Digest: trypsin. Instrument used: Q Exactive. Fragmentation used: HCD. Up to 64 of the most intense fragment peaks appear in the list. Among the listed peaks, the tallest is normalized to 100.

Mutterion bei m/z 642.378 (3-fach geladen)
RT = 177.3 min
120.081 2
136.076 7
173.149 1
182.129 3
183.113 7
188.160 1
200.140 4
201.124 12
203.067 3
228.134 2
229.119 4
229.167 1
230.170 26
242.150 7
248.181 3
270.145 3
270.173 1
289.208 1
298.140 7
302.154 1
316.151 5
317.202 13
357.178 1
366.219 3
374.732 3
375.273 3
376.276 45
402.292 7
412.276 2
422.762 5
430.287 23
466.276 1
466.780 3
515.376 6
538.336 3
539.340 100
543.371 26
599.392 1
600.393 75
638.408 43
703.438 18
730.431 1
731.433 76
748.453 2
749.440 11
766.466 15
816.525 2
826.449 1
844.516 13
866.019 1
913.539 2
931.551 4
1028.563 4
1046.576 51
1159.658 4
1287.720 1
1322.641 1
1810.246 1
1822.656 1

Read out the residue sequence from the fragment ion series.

The neutral mass of the precursor (m/z 642.378, 3+) is 1924.112 Da.

y ions read from the C-terminal end; the starting point is water plus a proton (19.018):
y1 376.276: +357.258 = K(+229.16)
y2 539.340: +163.064 = Y
y3 638.408: +99.068 = V
y4 766.466: +128.058 = Q
The last y ion falls 1158.65 short of MH+, which corresponds to residues left unassigned

Start at 1.007 (a proton) and follow the b series from the N-terminus:
b1 317.202: +316.195 = S with the terminal +229.16
b2 430.287: +113.085 = L/I
b3 543.371: +113.084 = L/I
b4 600.393: +57.022 = G
b5 731.433: +131.040 = M
b6 844.516: +113.083 = L/I
b7 931.551: +87.035 = S
b8 1046.576: +115.025 = D
b9 1159.658: +113.082 = L/I
b10 1287.720: +128.062 = Q
MH+ - H2O - last b ion: 619.39 = residues left unassigned

Result: (tmt)-SLLGMLSDLQVYK(tmt), 1924.111 Da (calculated). The steps do not tell L from I, so the letters chosen there are not shown by the ladders.

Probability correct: 0.99
Ion assignments:
ion	m/z
y2	539.34
b5	731.43
b4	600.39
b8	1046.58
y1	376.28
y3	638.41
tag ion	230.17
b3	543.37
b2	430.29
a5	703.44
y4	766.47
b6	844.52
b1	317.20
int(LS)	201.12
y4-NH3	749.44
a2	402.29
int(LS-H2O)	183.11
int(LQ)	242.15
int(LSD-H2O)	298.14
immonium Y	136.08
a3	515.38
int(LSD)	316.15
int(DL)	229.12
b8-H2O	1028.56
b7	931.55
int(QV-CO)	200.14
b9	1159.66
int(SD)	203.07
b7-H2O	913.54
a6	816.53
int(QV)	228.13
b2-H2O	412.28
y4-H2O	748.45
a1	289.21
y2^2+	270.17
int(LGM)	302.15
int(DLQ)	357.18
b10	1287.72